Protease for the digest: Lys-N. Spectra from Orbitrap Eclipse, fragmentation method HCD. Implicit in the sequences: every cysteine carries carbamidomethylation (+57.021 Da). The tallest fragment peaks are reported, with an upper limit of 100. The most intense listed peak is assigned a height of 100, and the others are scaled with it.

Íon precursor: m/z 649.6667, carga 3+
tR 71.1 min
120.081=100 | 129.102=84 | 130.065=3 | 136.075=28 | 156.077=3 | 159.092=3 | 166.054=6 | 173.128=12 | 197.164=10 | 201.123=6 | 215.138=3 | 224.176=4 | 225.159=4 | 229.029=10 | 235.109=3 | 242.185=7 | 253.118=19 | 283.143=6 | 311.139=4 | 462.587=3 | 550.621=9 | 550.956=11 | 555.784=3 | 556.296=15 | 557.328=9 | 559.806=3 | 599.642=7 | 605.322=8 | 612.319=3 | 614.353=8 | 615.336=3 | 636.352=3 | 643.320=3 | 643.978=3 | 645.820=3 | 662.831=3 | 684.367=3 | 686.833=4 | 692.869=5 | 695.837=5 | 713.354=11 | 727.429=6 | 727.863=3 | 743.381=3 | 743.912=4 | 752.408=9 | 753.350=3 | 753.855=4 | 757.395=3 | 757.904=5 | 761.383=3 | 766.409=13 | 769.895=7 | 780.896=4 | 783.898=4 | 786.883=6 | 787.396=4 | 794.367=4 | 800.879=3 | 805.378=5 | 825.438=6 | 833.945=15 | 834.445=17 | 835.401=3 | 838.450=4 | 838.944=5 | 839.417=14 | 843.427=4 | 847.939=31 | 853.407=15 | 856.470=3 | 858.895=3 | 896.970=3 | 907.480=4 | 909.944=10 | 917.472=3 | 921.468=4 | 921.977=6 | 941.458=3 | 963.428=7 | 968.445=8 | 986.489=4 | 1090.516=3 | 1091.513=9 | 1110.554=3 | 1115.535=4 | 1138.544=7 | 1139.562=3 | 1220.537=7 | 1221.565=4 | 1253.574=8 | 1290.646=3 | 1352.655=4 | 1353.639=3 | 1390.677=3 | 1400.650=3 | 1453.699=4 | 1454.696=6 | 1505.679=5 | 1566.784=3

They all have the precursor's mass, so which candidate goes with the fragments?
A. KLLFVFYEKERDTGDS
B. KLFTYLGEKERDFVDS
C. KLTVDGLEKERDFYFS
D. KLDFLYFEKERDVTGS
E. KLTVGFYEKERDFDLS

Select C (KLTVDGLEKERDFYFS). How many b and y ions match? 4 for A, 5 for B, 19 for C, 4 for D and 7 for E.

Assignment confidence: 99%
Annotated peaks: Imm-F (120.081); Imm-Y (136.075); internal TV-CO (173.128); internal TV (201.123); internal LT (215.138); b2-H2O (224.176); b2-NH3 (225.159); y2-H2O (235.109); b2 (242.185); y2 (253.118); internal FY-CO (283.143); internal FY (311.139); b5 (557.328); b6 (614.353); b12-NH3^2+ (684.367); y11-H2O^2+ (686.833); b12^2+ (692.869); y11^2+ (695.837); b7 (727.429); y12^2+ (753.350); y12^2+ 13C (753.855); b13-H2O^2+ (757.395); b13-NH3^2+ (757.904); b13^2+ (766.409); y13-NH3^2+ (794.367); b14-H2O^2+ (838.944); b14-NH3^2+ (839.417); b14^2+ (847.939); y14^2+ (853.407); b8 (856.470); y15^2+ (909.944); b15^2+ (921.468); b15^2+ 13C (921.977); y7 (963.428); y8 (1091.513); y9 (1220.537); y11 (1390.677); y12 (1505.679)